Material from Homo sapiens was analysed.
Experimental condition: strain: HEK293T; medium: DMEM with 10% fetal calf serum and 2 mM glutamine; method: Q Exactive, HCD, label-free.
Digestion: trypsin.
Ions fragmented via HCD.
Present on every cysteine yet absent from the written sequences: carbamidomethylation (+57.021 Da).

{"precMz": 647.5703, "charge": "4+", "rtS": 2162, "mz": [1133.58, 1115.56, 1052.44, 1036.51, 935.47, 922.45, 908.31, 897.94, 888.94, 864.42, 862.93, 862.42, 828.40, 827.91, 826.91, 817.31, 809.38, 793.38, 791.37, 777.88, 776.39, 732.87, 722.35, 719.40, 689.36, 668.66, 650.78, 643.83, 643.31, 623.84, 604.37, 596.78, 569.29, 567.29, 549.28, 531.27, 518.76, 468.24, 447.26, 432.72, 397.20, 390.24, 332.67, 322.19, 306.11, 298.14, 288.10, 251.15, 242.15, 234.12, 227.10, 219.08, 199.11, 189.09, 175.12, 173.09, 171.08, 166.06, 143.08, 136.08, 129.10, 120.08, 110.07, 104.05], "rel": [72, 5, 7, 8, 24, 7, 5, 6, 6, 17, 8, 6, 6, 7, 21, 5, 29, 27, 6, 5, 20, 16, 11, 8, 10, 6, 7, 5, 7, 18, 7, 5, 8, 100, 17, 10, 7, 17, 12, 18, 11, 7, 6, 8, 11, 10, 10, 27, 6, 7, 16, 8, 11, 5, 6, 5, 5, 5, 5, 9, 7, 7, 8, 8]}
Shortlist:
  LHAGSTPEAATSSMLPTSEDTLSKR | 99%
PTMs: none
Formula: C107H179N31O41S
Calculated monoisotopic mass: 2586.2595 Da
Precursor error: -2.9 ppm
Backbone bonds with an ion: 18 of 24
From protein: Zinc finger protein castor homolog 1 (CASZ1, Q86V15)
Residues: 209-233
Organism: Homo sapiens
Observed mass: 2586.252 Da
What each peak is: 175.12 [y1 +R], 390.24 [y3 +SK], 604.37 [y5 +TL], 719.40 [y6 +D], 1133.58 [y10], 623.84 [y11²⁺ +L], 689.36 [y12²⁺ +M], 732.87 [y13²⁺ +S], 862.42 [y16²⁺ +ATS], 897.94 [y17²⁺ +A], 251.15 [b2 +LH], 322.19 [b3 +A], 567.29 [b6 +GST], 332.67 [b7²⁺ +P], 793.38 [b8 +E], 397.20 [b8²⁺], 864.42 [b9 +A], 432.72 [b9²⁺], 935.47 [b10 +A], 468.24 [b10²⁺], 1036.51 [b11 +T], 518.76 [b11²⁺], 776.39 [b16²⁺], 826.91 [b17²⁺ +T], 1115.56 [y10-H2O], 888.94 [y17-H2O²⁺], 549.28 [b6-H2O], 596.78 [b13-H2O²⁺], 643.31 [prec-NH3⁴⁺], 143.08 [int AA], 171.08 [int ST-H2O], 173.09 [int AT], 189.09 [int ST], 199.11 [int TP], 219.08 [int SM], 227.10 [int PE], 288.10 [int SSM-H2O], 298.14 [int PEA], 306.11 [int SSM], 104.05 [imm(M)], 110.07 [imm(H)], 862.93 [y16²⁺+i]